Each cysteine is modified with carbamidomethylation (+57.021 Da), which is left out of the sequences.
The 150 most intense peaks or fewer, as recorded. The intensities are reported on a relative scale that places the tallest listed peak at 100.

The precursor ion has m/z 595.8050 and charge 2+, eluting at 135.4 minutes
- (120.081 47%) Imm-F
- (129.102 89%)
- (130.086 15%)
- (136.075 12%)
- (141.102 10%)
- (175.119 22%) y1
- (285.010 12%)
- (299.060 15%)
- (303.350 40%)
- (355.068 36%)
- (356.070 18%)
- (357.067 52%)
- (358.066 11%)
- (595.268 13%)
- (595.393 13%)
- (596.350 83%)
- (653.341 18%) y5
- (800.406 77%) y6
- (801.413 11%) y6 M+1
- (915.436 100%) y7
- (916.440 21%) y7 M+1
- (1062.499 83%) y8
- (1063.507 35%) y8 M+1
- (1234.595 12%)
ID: KFDFSMIFR - near certain, 99%
Modified residues: none
Elemental formula: C57H83N13O13S
Calculated mass: 1189.5954 Da
Precursor mass error: +0.0 ppm
Intensity explained: 49%
Protein: glutamate synthase (NADPH) (NAMH_1569, B9L6G9)
Residues: 1173-1181
Order not fixed by the main ion series: S5-F8

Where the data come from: Sample from Nautilia sp. PV-1. Sample details: strain: PV-1; material: cells; genome: NZ_CP026530. The proteins underwent trypsin digestion. The measurements were made on Q Exactive HF.